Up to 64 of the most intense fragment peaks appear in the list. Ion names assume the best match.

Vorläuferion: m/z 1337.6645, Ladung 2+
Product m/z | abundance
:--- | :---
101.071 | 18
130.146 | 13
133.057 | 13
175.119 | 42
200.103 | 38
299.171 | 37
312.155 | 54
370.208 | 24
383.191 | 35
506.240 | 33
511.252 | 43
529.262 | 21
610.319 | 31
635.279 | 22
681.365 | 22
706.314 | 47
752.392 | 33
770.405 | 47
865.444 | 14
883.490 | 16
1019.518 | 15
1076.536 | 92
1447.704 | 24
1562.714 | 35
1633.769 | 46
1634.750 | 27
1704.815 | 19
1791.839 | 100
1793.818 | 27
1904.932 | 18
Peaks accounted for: y1 = 175.119; y4 = 506.240; y5 = 635.279; y6 = 706.314; y9 = 1019.518; y10 = 1076.536; b5 = 529.262; b3-18 = 312.155; b4-18 = 383.191; b5-18 = 511.252; int AQ = 200.103; Imm-Q = 101.071
Ranking:
1) ESIAQIAAISAADEEVGSLIAEAMER (prob. 90%)
Modifications: none; Calculated monoisotopic mass: 2673.3167 Da; Error: -0.9 ppm; Matched intensity: 46%; Backbone bonds with an ion: 7 of 25; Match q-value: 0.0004; From protein: 60 kDa chaperonin (groEL, R9S5T7); Precursor neutral mass: 2673.314 Da; Residues the ladder does not order: E1-Q5, I6-V16, S18-I20, A23-E25

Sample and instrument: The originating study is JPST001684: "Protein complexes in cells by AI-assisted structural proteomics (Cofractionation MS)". The sample derives from Bacillus subtilis subsp. subtilis str. 168. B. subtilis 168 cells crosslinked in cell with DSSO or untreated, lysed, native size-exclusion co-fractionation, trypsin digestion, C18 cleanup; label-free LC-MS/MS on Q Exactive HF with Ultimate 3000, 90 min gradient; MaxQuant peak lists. The sample: strain: 168. Protease: trypsin.